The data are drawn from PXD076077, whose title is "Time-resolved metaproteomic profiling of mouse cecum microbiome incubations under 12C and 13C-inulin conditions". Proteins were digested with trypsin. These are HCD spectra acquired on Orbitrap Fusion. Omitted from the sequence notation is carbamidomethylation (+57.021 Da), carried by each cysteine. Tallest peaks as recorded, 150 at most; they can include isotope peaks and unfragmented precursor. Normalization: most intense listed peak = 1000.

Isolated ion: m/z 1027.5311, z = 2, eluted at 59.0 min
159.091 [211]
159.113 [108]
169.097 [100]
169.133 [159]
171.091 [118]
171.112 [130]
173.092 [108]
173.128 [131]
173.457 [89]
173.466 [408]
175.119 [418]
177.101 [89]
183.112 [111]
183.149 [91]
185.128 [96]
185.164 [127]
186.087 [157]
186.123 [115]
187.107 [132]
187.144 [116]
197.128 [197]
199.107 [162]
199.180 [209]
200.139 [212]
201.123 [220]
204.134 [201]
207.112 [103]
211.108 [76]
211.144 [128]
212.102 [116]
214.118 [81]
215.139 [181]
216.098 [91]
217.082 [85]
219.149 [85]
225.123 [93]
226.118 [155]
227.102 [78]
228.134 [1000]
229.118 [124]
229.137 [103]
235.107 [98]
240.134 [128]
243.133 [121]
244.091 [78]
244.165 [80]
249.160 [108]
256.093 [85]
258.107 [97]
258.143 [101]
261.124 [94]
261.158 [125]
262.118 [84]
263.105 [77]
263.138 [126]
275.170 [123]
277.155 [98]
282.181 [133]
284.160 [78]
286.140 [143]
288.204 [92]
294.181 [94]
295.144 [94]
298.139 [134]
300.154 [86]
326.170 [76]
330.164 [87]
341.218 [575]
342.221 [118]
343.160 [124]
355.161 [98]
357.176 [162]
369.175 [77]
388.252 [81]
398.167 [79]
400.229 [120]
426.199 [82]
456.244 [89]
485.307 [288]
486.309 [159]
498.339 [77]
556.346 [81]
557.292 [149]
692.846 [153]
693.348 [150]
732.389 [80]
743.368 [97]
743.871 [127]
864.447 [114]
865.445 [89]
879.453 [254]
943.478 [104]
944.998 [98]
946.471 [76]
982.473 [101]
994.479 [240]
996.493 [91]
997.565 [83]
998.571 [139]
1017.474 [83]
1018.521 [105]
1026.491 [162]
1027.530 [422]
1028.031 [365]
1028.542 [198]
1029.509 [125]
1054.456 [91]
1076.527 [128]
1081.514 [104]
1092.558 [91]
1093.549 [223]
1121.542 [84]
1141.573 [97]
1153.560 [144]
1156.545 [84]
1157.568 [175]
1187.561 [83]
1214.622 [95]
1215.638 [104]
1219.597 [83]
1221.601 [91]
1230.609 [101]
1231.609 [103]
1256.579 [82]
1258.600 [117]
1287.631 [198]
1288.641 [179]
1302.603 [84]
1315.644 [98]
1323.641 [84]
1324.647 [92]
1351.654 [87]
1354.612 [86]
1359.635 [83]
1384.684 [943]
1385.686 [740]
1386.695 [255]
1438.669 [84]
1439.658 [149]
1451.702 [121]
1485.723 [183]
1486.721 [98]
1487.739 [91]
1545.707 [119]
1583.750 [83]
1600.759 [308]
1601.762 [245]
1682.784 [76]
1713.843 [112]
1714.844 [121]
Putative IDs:
#1 INIIDTPGHVDFTVEVER (75%)
#2 INLIDTPGHVDFTVEVER (25%)
Leucine and isoleucine cannot be told apart here.
Precursor neutral mass: 2053.048 Da
Peak assignments for the leading candidate: 228.134 [b2+] | 1384.684 [y12+] | 1385.686 [y12+ isotope] | 341.218 [b3+] | 1027.530 [precursor++] | 175.119 [y1+] | 1028.031 [precursor++ isotope] | 1600.759 [y14+] | 1386.695 [y12+ 2nd isotope] | 879.453 [y7+] | 1601.762 [y14+ isotope] | 994.479 [y8+] | 1093.549 [y9+] | 200.139 [a2+] | 1287.631 [y11+] | 1485.723 [y13+] | 1288.641 [y11+ isotope] | 692.846 [y12++] | 693.348 [y12++ isotope] | 1076.527 [y9-NH3+] | 743.871 [y13++ isotope] | 1714.844 [y15+ isotope] | 342.221 [b3+ isotope] | 1713.843 [y15+] | 1018.521 [precursor-H2O++] | 229.137 [b2+ isotope] | 1231.609 [y10+ isotope] | 1230.609 [y10+] | 1486.721 [y13+ isotope] | 743.368 [y13++] | 456.244 [internal-NIID] | 330.164 [internal-IDT] | 732.389 [y6+] | 211.108 [b2-NH3+]